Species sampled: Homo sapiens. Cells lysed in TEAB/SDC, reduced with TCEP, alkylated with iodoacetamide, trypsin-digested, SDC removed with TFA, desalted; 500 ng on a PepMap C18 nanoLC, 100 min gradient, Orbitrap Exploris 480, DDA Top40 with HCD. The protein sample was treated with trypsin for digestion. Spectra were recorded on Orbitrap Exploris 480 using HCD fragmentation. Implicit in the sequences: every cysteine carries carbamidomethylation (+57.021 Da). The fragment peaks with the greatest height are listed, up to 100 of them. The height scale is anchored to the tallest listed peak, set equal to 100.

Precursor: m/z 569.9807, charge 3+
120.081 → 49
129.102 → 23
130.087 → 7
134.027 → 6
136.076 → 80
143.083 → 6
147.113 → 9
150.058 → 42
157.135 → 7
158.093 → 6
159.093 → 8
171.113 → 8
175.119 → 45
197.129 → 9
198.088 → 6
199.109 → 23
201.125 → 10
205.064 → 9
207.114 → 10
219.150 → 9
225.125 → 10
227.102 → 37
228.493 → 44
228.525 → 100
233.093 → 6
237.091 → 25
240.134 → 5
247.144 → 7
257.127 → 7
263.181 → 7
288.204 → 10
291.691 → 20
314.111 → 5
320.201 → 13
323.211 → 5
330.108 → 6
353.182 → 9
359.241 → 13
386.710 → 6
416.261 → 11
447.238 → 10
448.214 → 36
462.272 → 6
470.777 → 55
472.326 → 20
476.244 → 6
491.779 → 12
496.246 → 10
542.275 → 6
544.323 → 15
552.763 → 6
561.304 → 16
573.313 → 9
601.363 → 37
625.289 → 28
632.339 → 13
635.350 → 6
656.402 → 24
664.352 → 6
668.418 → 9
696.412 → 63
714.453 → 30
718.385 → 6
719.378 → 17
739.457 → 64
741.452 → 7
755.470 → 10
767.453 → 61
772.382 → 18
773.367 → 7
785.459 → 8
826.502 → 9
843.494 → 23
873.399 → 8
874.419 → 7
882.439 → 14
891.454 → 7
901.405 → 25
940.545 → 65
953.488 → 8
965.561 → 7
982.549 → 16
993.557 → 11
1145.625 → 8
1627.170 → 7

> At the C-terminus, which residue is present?
R = arginine.

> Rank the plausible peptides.
SKDIVLVAYSALGSQ(deam)R, fairly confident, 95%

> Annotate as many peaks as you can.
imm. Y at 136.076; y1 at 175.119; y4 at 448.214; b6 at 656.402; b2-17 at 199.109; y7 at 719.378; y5 at 561.304; y8 at 882.439; y6 at 632.339; b7 at 755.470; b8 at 826.502; y9 at 953.488; y1-17 at 158.093